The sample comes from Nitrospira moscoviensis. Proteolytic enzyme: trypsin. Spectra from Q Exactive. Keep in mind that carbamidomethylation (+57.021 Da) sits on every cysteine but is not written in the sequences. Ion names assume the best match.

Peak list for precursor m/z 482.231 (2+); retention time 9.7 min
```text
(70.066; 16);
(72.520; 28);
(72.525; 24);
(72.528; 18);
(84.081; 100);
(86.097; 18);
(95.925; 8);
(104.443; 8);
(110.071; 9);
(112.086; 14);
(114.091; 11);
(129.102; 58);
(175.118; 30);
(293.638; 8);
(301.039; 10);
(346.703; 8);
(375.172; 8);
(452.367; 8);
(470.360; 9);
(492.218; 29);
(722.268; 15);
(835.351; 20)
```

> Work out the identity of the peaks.
* 84.081 = Imm-K-NH3
* 86.097 = Imm-L/I
* 112.086 = Imm-R-NH3
* 175.118 = y1
* 492.218 = y4
* 722.268 = y6
* 835.351 = y7

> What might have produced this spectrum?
{"KIDDMGER": "99%"}

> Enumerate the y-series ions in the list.
y1, y4, y6 and y7.